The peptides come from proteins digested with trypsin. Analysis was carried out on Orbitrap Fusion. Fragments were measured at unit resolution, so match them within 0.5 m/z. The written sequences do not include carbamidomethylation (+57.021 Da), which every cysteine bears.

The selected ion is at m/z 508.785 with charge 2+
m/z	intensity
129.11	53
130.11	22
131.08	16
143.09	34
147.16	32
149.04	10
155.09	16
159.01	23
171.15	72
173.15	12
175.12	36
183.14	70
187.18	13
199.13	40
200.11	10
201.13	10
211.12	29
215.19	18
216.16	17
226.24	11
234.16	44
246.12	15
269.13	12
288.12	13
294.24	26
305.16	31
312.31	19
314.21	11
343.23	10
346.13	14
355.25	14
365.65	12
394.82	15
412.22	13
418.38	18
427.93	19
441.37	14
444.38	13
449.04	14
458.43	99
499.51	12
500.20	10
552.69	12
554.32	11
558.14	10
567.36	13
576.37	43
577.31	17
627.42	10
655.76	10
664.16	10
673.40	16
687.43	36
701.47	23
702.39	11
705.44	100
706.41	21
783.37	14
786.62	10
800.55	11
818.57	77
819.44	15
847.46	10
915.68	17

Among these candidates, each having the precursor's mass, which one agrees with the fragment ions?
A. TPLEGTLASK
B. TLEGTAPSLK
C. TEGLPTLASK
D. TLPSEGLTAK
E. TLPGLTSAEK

TPLEGTLASK, labeled A.

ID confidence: high, 99%
Labelled peaks: 147.16 is y1 +K, 234.16 is y2 +S, 305.16 is y3 +A, 418.38 is y4 +L, 576.37 is y6 +GT, 705.44 is y7 +E, 818.57 is y8 +L, 915.68 is y9 +P, 458.43 is y9^2, 199.13 is b2 +TP, 312.31 is b3 +L, 441.37 is b4 +E, 129.11 is y1-H2O, 294.24 is b3-H2O, 171.15 is a2, 577.31 is y6 13C, 706.41 is y7 13C, 819.44 is y8 13C